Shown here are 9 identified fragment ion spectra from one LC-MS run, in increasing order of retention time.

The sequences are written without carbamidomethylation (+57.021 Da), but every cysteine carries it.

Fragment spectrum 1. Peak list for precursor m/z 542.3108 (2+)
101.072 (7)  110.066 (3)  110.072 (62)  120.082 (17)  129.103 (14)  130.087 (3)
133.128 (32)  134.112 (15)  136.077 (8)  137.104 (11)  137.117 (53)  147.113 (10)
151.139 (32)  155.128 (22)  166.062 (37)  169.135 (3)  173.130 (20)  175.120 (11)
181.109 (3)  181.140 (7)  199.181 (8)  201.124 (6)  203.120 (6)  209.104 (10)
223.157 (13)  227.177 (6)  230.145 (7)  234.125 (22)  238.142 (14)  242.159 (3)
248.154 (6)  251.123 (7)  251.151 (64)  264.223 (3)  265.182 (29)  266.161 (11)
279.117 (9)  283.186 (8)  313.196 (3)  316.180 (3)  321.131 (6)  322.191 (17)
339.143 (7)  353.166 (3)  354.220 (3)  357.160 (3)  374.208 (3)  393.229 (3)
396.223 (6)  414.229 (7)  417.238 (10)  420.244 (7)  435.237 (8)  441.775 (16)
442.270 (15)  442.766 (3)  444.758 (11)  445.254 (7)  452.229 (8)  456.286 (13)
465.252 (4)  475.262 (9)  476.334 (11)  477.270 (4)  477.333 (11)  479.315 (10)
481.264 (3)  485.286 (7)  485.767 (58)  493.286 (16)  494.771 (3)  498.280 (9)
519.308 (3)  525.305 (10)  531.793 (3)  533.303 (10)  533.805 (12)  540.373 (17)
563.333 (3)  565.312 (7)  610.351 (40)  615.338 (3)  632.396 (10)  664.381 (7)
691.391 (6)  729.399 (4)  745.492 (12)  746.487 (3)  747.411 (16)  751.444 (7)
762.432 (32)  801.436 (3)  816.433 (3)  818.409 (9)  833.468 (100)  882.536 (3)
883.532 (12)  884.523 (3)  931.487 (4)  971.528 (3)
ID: IHAAQKPYR (confidence 99%)
Precursor mass error: +7.9 ppm; Share of listed intensity explained: 34%; Source protein: Zinc finger protein 668 (ZNF668, Q96K58); Position in protein: 245-253; Measured neutral mass: 1082.607 Da
Peak identities: 101.072 immonium Q, 110.072 immonium H, 136.077 immonium Y, 175.120 y_1, 223.157 a_2, 251.151 b_2, 322.191 b_3, 393.229 b_4, 417.238 y_7^2, 435.237 y_3, 485.767 y_8^2, 533.303 prec-H2O^2, 533.805 prec-H2O^2 M+1, 563.333 y_4, 691.391 y_5, 762.432 y_6, 833.468 y_7

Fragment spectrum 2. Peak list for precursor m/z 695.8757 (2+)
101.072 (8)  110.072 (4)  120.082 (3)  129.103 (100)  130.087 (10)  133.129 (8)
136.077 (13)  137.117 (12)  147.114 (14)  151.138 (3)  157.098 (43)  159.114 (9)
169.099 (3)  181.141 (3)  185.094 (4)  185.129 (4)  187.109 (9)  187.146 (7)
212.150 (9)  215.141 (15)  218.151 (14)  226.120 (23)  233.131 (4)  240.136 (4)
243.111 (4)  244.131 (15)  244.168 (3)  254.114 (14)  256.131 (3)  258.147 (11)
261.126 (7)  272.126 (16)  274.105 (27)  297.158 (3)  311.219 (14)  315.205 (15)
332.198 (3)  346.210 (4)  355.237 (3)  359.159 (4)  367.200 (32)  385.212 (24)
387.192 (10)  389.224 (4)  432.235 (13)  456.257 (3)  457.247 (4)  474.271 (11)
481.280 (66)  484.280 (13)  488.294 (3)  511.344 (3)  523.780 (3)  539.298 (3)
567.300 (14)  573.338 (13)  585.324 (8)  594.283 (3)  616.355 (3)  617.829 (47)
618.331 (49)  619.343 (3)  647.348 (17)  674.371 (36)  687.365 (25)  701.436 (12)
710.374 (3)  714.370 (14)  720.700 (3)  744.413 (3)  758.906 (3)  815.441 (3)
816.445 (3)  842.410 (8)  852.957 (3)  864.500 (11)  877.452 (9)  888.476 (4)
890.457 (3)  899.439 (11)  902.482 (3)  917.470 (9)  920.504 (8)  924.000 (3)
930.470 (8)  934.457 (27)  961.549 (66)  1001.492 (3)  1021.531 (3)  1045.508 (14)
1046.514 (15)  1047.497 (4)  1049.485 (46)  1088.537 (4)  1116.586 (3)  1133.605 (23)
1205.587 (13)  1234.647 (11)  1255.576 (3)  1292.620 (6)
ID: (+43.01)-ITGDPYKVQQAK (confidence 99%)
Precursor mass error: +8.3 ppm; Share of listed intensity explained: 51%; Source protein: Far upstream element-binding protein 1 (FUBP1, Q96AE4); Position in protein: 237-248; Measured neutral mass: 1389.737 Da
Peak identities: 101.072 immonium Q, 129.103 a_1, 130.087 y_1-NH3, 136.077 immonium Y, 147.114 y_1, 157.098 b_1, 218.151 y_2, 233.131 PY-CO internal, 240.136 b_2-H2O, 258.147 b_2, 261.126 PY internal, 274.105 TGD internal, 297.158 b_3-H2O, 346.210 y_3, 389.224 PYK internal, 456.257 y_4-H2O, 457.247 y_4-NH3, 474.271 y_4, 481.280 y_8^2, 488.294 PYKV internal, 567.300 y_10^2, 573.338 y_5, 617.829 y_11^2, 618.331 y_11^2 M+1, 687.365 prec-NH3^2, 701.436 y_6, 744.413 PYKVQQ internal, 864.500 y_7, 917.470 b_8, 961.549 y_8, 1116.586 y_10-NH3, 1133.605 y_10, 1234.647 y_11

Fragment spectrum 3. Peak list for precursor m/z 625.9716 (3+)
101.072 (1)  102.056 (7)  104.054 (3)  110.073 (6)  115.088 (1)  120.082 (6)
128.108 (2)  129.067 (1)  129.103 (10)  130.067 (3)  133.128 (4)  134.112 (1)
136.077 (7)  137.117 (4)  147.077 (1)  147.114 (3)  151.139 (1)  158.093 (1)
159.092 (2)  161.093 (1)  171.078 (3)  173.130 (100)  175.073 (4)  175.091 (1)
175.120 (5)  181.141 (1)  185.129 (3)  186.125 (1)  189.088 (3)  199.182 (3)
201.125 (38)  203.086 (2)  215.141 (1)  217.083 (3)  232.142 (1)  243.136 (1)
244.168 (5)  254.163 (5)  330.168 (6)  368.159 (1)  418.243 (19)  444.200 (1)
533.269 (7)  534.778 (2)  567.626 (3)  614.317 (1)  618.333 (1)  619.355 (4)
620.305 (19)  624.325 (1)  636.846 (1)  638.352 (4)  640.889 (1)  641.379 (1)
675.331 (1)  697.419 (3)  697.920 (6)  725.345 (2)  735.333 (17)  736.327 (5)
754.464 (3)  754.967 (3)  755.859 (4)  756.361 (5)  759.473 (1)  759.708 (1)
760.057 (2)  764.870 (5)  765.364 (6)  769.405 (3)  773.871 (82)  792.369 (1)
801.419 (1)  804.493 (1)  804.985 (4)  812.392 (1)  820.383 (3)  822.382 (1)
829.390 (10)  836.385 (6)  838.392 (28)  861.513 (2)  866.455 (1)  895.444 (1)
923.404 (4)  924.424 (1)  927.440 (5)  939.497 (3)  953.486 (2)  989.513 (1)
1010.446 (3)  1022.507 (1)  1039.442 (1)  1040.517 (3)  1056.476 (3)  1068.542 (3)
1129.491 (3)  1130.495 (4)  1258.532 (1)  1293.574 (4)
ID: SLEPRPWSSTDSDGSVR (confidence 99%)
Precursor mass error: +9.1 ppm; Share of listed intensity explained: 70%; Source protein: R3H domain-containing protein 2 (R3HDM2, Q9Y2K5); Position in protein: 322-338; Measured neutral mass: 1874.893 Da
Peak identities: 102.056 immonium E, 147.077 SS-CO internal, 158.093 y_1-NH3, 159.092 immonium W, 161.093 ST-CO internal, 171.078 ST-H2O internal, 173.130 a_2, 175.073 SS internal, 175.120 y_1, 189.088 ST internal, 201.125 b_2, 215.141 LE-CO internal, 217.083 TD internal, 243.136 LE internal, 254.163 PR internal, 330.168 b_3, 418.243 y_4, 533.269 y_5, 620.305 y_6, 624.325 PRPWS internal, 725.345 y_13^2, 735.333 y_7, 764.870 y_14-H2O^2, 765.364 y_14-NH3^2, 773.871 y_14^2, 829.390 y_15-H2O^2, 836.385 y_8, 838.392 y_15^2, 866.455 b_7, 923.404 y_9, 953.486 b_8, 1010.446 y_10, 1022.507 b_9-H2O, 1040.517 b_9, 1293.574 y_12

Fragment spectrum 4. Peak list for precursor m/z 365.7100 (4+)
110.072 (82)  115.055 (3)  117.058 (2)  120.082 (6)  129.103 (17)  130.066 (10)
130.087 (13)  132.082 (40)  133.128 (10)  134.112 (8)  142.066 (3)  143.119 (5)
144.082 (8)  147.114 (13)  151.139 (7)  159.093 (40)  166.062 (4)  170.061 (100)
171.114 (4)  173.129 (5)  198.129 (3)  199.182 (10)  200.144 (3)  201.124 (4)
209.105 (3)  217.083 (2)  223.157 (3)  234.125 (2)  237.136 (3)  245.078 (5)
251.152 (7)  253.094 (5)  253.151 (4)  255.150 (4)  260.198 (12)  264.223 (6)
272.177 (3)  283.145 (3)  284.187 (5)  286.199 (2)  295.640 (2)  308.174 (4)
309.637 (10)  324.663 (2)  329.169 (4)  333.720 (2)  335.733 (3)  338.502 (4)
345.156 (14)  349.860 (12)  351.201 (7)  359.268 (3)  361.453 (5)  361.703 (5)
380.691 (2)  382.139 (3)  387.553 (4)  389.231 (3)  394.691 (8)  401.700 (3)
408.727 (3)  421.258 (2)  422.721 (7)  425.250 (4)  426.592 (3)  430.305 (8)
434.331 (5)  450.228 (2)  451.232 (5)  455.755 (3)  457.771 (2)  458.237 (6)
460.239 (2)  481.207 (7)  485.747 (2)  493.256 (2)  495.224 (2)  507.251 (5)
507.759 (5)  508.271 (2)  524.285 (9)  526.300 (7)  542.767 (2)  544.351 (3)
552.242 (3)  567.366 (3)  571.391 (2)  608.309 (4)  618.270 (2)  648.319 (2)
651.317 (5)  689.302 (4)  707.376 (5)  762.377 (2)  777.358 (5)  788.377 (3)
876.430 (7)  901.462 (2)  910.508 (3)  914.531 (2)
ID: WLLHDEVHAVLK (confidence 99%)
Precursor mass error: +8.6 ppm; Share of listed intensity explained: 36%; Source protein: Protein rogdi homolog (ROGDI, Q9GZN7); Position in protein: 21-32; Measured neutral mass: 1458.811 Da
Peak identities: 110.072 immonium H, 129.103 y_1-H2O, 130.087 y_1-NH3, 147.114 y_1, 159.093 immonium W, 260.198 y_2, 272.177 a_2, 284.187 y_5^2, 308.174 VHA internal, 333.720 y_6^2, 349.860 y_9^3, 359.268 y_3, 361.453 prec-NH3^4, 361.703 prec-NH3^4 M+1, 382.139 HDE internal, 387.553 y_10^3, 421.258 HAVL internal, 425.250 y_11^3, 430.305 y_4, 455.755 y_8^2, 481.207 HDEV internal, 495.224 LHDE internal, 524.285 y_9^2, 567.366 y_5, 910.508 y_8

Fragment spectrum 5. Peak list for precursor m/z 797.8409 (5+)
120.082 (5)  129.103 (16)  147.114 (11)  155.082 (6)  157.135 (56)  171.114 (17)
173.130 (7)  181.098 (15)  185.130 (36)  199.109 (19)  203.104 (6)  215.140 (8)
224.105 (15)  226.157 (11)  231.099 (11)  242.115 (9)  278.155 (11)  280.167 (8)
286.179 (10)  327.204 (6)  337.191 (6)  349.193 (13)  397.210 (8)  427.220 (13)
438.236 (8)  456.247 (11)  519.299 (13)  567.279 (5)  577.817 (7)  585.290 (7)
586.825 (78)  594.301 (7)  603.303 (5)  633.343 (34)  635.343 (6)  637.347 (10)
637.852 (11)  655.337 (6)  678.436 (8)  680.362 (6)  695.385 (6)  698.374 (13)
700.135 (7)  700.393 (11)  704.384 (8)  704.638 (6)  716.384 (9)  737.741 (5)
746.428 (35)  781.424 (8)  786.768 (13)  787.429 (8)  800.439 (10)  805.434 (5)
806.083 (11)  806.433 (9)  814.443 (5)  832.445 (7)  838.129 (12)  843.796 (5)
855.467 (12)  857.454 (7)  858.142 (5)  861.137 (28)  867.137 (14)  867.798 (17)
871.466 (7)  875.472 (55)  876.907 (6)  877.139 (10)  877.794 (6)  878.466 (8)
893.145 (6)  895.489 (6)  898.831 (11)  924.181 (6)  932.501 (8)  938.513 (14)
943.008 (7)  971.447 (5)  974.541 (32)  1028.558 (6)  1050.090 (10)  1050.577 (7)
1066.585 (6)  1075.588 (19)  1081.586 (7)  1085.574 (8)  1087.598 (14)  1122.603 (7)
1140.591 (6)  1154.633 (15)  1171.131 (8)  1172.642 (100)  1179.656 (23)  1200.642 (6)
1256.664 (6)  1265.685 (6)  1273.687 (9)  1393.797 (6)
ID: ALTESTLPKPVQKPPKSNVNNNPGSITPTVELNGLAMK (confidence 99%)
Precursor mass error: +8.2 ppm; Share of listed intensity explained: 70%; Source protein: Double-stranded RNA-binding protein Staufen homolog 2 (STAU2, Q9NUL3); Position in protein: 69-106; Measured neutral mass: 3984.168 Da
Peak identities: 129.103 y_1-H2O, 147.114 y_1, 155.082 PG internal, 157.135 a_2, 171.114 GL internal, 181.098 TP-H2O internal, 185.130 b_2, 199.109 TP internal, 203.104 TE-CO internal, 215.140 LT internal, 224.105 PGS-H2O internal, 226.157 PK internal, 231.099 TE internal, 242.115 PGS internal, 278.155 y_2, 286.179 b_3, 349.193 y_3, 397.210 b_4-H2O, 427.220 PTVE internal, 438.236 y_8^2, 456.247 VELN internal, 519.299 y_5, 577.817 y_11-H2O^2, 585.290 b_6-H2O, 586.825 y_11^2, 603.303 b_6, 633.343 y_6, 637.347 y_12^2, 637.852 y_12^2 M+1, 678.436 PKPVQK internal, 698.374 b_7-H2O, 716.384 b_7, 746.428 y_7, 786.768 b_22^3, 805.434 y_16-H2O^2, 814.443 y_16^2, 832.445 y_24^3, 838.129 b_24^3, 857.454 y_8-H2O, 867.137 b_25^3, 871.466 y_17^2, 875.472 y_8, 938.513 b_27^3, 974.541 y_9, 1075.588 y_10, 1154.633 y_11-H2O, 1171.131 b_22-NH3^2, 1172.642 y_11, 1179.656 b_22^2, 1273.687 y_12, 1393.797 b_13

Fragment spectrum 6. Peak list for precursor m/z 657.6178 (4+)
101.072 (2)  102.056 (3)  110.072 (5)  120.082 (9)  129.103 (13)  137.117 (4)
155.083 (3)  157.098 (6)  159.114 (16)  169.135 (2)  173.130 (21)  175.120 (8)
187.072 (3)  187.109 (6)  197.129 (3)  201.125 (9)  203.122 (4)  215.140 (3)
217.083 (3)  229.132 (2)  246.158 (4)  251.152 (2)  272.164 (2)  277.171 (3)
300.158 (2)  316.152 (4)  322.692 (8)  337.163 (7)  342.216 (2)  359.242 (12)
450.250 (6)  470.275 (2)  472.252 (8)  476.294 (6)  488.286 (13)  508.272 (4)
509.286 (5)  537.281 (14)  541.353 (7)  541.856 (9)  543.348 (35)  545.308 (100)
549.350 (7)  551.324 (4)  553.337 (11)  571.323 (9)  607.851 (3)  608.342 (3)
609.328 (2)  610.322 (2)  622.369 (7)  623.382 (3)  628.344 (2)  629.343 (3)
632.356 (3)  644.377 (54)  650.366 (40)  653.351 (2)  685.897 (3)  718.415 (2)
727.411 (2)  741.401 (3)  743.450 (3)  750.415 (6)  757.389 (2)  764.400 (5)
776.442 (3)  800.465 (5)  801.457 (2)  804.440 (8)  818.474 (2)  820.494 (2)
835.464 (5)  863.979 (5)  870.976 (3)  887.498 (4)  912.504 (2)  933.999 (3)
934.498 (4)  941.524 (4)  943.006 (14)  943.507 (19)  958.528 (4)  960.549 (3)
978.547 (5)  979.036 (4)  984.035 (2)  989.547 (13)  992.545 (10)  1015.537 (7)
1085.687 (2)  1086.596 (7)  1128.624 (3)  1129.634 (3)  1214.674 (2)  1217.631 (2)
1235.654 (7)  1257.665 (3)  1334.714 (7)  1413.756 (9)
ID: SLAQHIPGPGGIEGVKGAASGVVGELAR (confidence 99%)
Precursor mass error: +8.7 ppm; Share of listed intensity explained: 69%; Source protein: Syntaxin-binding protein 5 (STXBP5, Q5T5C0); Position in protein: 1076-1103; Measured neutral mass: 2626.442 Da
Peak identities: 101.072 immonium Q, 102.056 immonium E, 110.072 immonium H, 129.103 GV-CO internal, 155.083 PG internal, 157.098 GV internal, 173.130 a_2, 175.120 y_1, 187.072 EG internal, 201.125 b_2, 229.132 y_2-NH3, 246.158 y_2, 251.152 HI internal, 272.164 b_3, 300.158 GIE internal, 322.692 y_6^2, 337.163 AQH internal, 342.216 y_3-NH3, 359.242 y_3, 450.250 LAQH internal, 470.275 y_4-H2O, 488.286 y_4, 508.272 b_11^2, 509.286 a_5, 537.281 b_5, 545.308 y_5, 607.851 y_13^2, 622.369 a_6, 629.343 b_13^2, 632.356 b_6-H2O, 644.377 y_6, 650.366 b_6, 685.897 y_15^2, 743.450 y_7, 750.415 y_16^2, 776.442 a_8, 800.465 y_8, 804.440 b_8, 835.464 b_18^2, 863.979 y_19^2, 870.976 b_19^2, 887.498 y_9, 912.504 y_20^2, 933.999 b_21-H2O^2, 934.498 b_21-NH3^2, 943.006 b_21^2, 943.507 b_21^2 M+1, 984.035 b_22-NH3^2, 989.547 y_22^2, 992.545 b_22^2, 1015.537 b_11, 1086.596 y_12, 1128.624 b_12, 1129.634 b_12 M+1, 1257.665 b_13, 1413.756 b_15

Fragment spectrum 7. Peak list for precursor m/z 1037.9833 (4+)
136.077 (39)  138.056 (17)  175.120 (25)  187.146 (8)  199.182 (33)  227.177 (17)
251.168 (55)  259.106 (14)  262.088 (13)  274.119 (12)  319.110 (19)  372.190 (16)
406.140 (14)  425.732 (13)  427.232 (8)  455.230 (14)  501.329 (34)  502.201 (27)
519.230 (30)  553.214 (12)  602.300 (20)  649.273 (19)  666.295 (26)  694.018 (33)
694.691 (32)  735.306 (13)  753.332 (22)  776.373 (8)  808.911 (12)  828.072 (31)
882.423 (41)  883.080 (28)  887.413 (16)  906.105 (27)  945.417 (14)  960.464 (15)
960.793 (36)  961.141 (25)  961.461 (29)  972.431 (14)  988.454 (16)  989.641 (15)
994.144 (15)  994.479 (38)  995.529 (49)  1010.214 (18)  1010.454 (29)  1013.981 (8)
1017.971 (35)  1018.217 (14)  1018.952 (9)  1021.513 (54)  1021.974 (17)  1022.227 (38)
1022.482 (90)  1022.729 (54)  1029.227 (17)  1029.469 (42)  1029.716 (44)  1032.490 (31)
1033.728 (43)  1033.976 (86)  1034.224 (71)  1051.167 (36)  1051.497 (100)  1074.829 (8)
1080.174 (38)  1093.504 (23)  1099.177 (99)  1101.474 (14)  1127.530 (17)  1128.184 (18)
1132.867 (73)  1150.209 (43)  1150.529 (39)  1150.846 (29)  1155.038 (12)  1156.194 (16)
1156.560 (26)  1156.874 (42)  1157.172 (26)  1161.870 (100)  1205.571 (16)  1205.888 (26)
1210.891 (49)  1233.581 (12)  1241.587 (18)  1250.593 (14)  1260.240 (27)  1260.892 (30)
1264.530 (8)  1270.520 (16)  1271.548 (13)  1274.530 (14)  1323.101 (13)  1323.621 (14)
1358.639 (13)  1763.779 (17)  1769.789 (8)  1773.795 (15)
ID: LSGNM(+15.99)FSTGSGNTYAYGVMDSGYRPNLSPEEAYDLGRR (confidence 90%)
Precursor mass error: +9.7 ppm; Share of listed intensity explained: 57%; Source protein: Proteasome subunit beta type-8 (PSMB8, P28062); Position in protein: 193-230; Measured neutral mass: 4147.904 Da
Peak identities: 136.077 immonium Y, 175.120 y_1, 251.168 y_4^2, 259.106 SGN internal, 319.110 GNM(+15.99) internal, 372.190 b_4, 406.140 SGNM(+15.99) internal, 425.732 y_7^2, 455.230 b_5-CH4SO, 501.329 y_4, 502.201 b_5-NH3, 519.230 b_5, 602.300 b_6-CH4SO, 649.273 b_6-NH3, 666.295 b_6, 694.018 y_18^3, 735.306 b_7-H2O, 753.332 b_7, 808.911 y_14^2, 828.072 y_22^3, 882.423 y_23^3, 906.105 y_24^3, 960.464 y_25^3, 960.793 y_25^3 M+1, 994.144 y_26^3, 994.479 y_26^3 M+1, 1021.974 prec-CH4SO^4, 1022.227 prec-CH4SO^4 M+1, 1022.482 prec-CH4SO^4 M+2, 1022.729 prec-CH4SO^4 M+3, 1033.728 prec-NH3^4, 1033.976 prec-NH3^4 M+1, 1034.224 prec-NH3^4 M+2, 1051.167 y_28^3, 1051.497 y_28^3 M+1, 1080.174 y_29^3, 1099.177 y_30^3, 1132.867 y_31^3, 1155.038 y_20-NH3^2, 1161.870 y_32^3, 1210.891 y_33^3, 1241.587 y_22^2, 1358.639 y_24^2

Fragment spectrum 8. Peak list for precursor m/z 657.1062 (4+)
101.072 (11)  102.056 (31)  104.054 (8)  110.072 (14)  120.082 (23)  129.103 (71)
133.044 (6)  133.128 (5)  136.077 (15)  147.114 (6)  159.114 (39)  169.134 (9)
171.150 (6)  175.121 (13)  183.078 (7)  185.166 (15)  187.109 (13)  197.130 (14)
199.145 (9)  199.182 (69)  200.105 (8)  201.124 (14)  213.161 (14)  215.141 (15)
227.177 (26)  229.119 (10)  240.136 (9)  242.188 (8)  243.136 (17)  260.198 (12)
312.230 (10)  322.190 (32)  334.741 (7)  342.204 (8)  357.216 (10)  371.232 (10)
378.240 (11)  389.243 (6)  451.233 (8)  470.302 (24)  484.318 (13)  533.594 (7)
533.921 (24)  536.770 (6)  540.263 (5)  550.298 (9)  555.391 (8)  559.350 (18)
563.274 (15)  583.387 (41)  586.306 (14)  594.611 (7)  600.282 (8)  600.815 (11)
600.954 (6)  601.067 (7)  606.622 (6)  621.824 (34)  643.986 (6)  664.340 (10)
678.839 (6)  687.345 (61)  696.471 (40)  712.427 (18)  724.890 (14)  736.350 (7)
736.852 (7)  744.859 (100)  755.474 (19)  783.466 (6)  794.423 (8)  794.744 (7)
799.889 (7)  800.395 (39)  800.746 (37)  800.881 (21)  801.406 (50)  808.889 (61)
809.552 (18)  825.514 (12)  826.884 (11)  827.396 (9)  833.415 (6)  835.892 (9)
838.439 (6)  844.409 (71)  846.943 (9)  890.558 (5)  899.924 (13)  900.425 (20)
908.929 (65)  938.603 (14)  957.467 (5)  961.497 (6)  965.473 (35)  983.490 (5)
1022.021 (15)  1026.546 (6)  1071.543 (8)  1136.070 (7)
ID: IIKEVLLEAQDMAVRDHNVEFR (confidence 99%)
Precursor mass error: +8.1 ppm; Share of listed intensity explained: 66%; Source protein: Large ribosomal subunit protein uL22m (MRPL22, Q9NWU5); Position in protein: 110-131; Measured neutral mass: 2624.396 Da
Peak identities: 101.072 immonium Q, 102.056 immonium E, 104.054 immonium M, 110.072 immonium H, 120.082 immonium F, 169.134 b_3-H2O^2, 175.121 y_1, 185.166 VL-CO internal, 199.182 a_2, 200.105 AQ internal, 201.124 EV-CO internal, 213.161 VL internal, 215.141 LE-CO internal, 227.177 b_2, 229.119 EV internal, 242.188 IK internal, 243.136 LE internal, 322.190 y_2, 342.204 EVL internal, 357.216 KEV internal, 371.232 IKE internal, 451.233 y_3, 470.302 IKEV internal, 484.318 b_4, 536.770 y_8^2, 550.298 y_4, 555.391 a_5, 563.274 y_14^3, 583.387 b_5, 586.306 y_9^2, 621.824 y_10^2, 643.986 y_16^3, 664.340 y_5, 678.839 y_11-NH3^2, 687.345 y_11^2, 696.471 b_6, 736.350 y_12-NH3^2, 736.852 y_12-NH3^2 M+1, 744.859 y_12^2, 799.889 y_13-H2O^2, 801.406 y_6, 808.889 y_13^2, 809.552 b_7, 835.892 y_14-NH3^2, 844.409 y_14^2, 899.924 y_15-H2O^2, 900.425 y_15-NH3^2, 908.929 y_15^2, 938.603 b_8, 965.473 y_16^2, 1022.021 y_17^2, 1071.543 y_18^2, 1136.070 y_19^2

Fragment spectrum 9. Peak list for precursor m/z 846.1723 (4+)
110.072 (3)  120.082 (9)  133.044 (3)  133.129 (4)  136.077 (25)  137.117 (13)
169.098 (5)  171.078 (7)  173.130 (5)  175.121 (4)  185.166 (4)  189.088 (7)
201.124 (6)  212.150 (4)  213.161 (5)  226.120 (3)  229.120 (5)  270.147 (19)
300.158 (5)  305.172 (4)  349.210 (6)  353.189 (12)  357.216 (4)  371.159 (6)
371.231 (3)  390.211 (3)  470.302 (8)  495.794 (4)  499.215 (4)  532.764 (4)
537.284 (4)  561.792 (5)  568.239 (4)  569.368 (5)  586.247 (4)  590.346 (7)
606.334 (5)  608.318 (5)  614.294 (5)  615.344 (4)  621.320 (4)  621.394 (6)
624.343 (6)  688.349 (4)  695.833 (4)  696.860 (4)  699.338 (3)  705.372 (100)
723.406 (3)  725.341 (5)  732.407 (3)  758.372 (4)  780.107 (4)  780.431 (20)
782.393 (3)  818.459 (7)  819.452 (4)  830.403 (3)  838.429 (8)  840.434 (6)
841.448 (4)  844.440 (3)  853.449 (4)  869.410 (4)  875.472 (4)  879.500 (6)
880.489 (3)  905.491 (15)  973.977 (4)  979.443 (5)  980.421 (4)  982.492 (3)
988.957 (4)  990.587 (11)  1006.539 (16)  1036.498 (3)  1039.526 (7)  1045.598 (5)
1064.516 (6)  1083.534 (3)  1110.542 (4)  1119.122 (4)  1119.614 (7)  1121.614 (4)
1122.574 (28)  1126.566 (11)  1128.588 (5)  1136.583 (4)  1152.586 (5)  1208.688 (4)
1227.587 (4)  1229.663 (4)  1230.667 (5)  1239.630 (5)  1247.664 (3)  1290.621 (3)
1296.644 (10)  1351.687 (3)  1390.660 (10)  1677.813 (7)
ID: TSVPYTRPSYAQYYPASDQSLTSIPAFSQR (confidence 90%)
Precursor mass error: +8.5 ppm; Share of listed intensity explained: 40%; Source protein: Helicase ARIP4 (RAD54L2, Q9Y4B4); Position in protein: 978-1007; Measured neutral mass: 3380.660 Da
Peak identities: 120.082 immonium F, 136.077 immonium Y, 171.078 b_2-H2O, 175.121 y_1, 189.088 b_2, 270.147 b_3-H2O, 353.189 y_6^2, 371.159 PASD internal, 390.211 y_3, 499.215 PASDQ internal, 537.284 y_4, 586.247 PASDQS internal, 608.318 y_5, 688.349 y_6-NH3, 705.372 y_6, 818.459 y_7, 830.403 b_14-H2O^2, 905.491 y_8, 1006.539 y_9, 1119.614 y_10, 1152.586 b_10, 1351.687 b_12, 1677.813 b_14

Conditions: Source organism: Homo sapiens. Conditions of this sample: extract: whole proteome; method: triplex SILAC (light/medium/heavy), basic reversed-phase fractionation, Q Exactive; silac mix: light DMSO, medium lenalidomide 1 uM, heavy lenalidomide 10 uM; fraction: 18. The enzyme used for digestion was trypsin. Method used for fragmentation: HCD.